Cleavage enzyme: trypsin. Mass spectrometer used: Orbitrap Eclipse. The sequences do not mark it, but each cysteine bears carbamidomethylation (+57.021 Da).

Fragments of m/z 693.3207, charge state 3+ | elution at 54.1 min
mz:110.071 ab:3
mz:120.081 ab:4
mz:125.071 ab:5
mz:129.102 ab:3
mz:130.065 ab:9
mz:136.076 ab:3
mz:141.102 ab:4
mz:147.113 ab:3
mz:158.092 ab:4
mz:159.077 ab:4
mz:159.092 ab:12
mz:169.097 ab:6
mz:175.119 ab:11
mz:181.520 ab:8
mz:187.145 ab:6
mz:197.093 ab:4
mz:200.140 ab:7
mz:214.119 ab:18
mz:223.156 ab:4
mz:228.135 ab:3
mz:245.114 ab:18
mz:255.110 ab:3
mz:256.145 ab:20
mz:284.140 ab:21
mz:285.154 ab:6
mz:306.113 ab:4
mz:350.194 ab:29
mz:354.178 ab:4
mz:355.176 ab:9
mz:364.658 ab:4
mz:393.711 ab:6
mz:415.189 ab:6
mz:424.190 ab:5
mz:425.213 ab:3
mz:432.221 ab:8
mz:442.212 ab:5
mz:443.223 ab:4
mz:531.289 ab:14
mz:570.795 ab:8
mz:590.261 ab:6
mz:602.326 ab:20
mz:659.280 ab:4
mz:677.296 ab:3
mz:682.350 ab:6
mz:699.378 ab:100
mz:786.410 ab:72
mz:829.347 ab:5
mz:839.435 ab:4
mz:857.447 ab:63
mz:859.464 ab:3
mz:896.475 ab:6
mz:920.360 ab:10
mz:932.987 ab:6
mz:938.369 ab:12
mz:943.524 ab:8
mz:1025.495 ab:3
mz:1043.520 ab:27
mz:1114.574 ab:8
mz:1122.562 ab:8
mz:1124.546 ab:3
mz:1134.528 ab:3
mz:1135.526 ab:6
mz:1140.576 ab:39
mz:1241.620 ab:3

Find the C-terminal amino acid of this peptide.
Arginine (R)

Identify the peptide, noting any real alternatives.
- VNASAM[Oxidation]SCTPWASPAVQER: 0.99

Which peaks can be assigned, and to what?
int(PA-28) (141.102), y1-17 (158.092), int(AS) (159.077), immonium W (159.092), int(PA) (169.097), y1 (175.119), b2-17 (197.093), int(VQ-28) (200.140), b2 (214.119), int(VQ) (228.135), int(PW-28) (256.145), int(PW) (284.140), b3 (285.154), int(SAM[Oxidation]) (306.113), y6(2+) (350.194), b4-18 (354.178), int(PWA) (355.176), y7(2+) (393.711), y3-17 (415.189), b5-18 (425.213), y3 (432.221), b5 (443.223), y4 (531.289), y10(2+) (570.795), b6 (590.261), y5 (602.326), b7-18 (659.280), b7 (677.296), y6-17 (682.350), y6 (699.378), y7 (786.410), y8-18 (839.435), y8 (857.447), b9-18 (920.360), b9 (938.369), y9 (1043.520), y10-18 (1122.562), y10 (1140.576), y11 (1241.620)

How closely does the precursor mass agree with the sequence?
Taking 693.3192 as the calculated m/z, the error equals +2.2 ppm.

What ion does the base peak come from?
Assignment for m/z 699.378: y6, i.e. the last 6 residues (PAVQER), charge 1+.

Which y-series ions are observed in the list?
y1, y3, y4, y5, y6, y7, y8, y9, y10 and y11.